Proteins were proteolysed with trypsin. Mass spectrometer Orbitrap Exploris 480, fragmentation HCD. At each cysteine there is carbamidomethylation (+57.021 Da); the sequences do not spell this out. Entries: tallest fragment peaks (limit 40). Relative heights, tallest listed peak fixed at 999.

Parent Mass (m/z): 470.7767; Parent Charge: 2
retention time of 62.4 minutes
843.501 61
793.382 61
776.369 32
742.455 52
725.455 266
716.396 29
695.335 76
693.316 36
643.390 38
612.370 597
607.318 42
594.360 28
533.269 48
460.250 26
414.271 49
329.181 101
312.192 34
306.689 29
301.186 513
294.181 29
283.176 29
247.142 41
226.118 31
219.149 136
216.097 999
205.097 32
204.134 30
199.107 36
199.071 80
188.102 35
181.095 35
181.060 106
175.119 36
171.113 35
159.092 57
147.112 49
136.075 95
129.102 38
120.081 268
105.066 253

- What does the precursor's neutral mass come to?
  939.539 Da = 2 × (m/z − 1.00728).

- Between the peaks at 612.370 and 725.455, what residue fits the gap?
  Taking the difference yields 113.085, in agreement with leucine or isoleucine (L/I), residue mass 113.084.

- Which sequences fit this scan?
  SQLPTLPGK
Estimated probability: 99%
Other possibilities: -

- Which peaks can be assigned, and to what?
  129.10 -> y1-H2O; 147.11 -> y1; 171.11 -> PT-CO internal; 181.10 -> PT-H2O internal; 188.10 -> a2; 199.07 -> b2-NH3; 199.11 -> PT internal; 204.13 -> y2; 216.10 -> b2; 283.18 -> y3-H2O; 294.18 -> LPT-H2O internal; 301.19 -> y3; 306.69 -> y6^2+; 312.19 -> LPT internal; 329.18 -> b3; 414.27 -> y4; 594.36 -> y6-H2O; 612.37 -> y6; 725.46 -> y7

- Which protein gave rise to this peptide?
  phosphoglucomutase (alpha-D-glucose-1,6-bisphosphate-dependent) (pgm, Q1MBS6, Rhizobium johnstonii), residues 434 to 442; number of other genes with the same peptide: 5.

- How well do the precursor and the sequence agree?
  theoretical_mz=470.7767; error=-0.1 ppm.

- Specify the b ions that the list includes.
  b2 and b3.